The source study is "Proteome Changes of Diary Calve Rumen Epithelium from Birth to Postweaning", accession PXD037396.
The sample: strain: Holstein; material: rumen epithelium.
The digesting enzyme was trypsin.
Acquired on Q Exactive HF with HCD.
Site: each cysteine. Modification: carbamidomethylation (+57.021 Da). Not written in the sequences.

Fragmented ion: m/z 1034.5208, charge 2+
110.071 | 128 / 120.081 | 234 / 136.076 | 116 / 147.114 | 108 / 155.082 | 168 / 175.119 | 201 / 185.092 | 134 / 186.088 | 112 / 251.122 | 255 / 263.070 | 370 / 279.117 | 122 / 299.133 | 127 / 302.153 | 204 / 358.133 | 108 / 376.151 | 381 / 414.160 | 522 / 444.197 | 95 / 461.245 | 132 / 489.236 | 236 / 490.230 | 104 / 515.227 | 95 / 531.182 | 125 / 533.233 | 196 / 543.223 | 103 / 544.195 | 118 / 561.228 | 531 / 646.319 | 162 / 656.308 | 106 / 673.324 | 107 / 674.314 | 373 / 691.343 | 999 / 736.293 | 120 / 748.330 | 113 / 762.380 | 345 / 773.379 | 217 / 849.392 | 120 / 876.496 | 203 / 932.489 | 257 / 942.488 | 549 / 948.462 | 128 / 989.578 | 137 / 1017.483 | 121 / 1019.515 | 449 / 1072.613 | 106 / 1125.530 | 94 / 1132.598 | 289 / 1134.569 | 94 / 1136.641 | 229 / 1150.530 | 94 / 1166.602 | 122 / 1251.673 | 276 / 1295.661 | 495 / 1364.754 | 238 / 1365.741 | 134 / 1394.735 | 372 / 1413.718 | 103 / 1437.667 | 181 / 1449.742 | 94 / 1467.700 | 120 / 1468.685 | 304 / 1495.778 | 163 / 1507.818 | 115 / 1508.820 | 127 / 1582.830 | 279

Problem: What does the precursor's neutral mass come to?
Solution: 2067.027 Da, found by subtracting 1.00728 from the m/z and multiplying the difference by 2.

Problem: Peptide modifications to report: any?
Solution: No, nothing to report.

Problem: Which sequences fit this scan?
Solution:
1. PSNDFIVYLSGLAPSMQTK - 0.98

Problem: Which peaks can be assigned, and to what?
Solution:
120.081 → imm F
136.076 → imm Y
147.114 → y1
185.092 → b2
299.133 → b3
414.160 → b4
490.230 → y4-17
533.233 → a5
543.223 → b5-18
544.195 → b5-17
561.228 → b5
646.319 → a6
656.308 → b6-18
673.324 → y6-18
674.314 → b6
691.343 → y6
762.380 → y7
773.379 → b7
932.489 → y9
942.488 → y17(2+)
1019.515 → y10
1132.598 → y11
1295.661 → y12
1394.735 → y13
1507.818 → y14
1508.820 → y14 iso1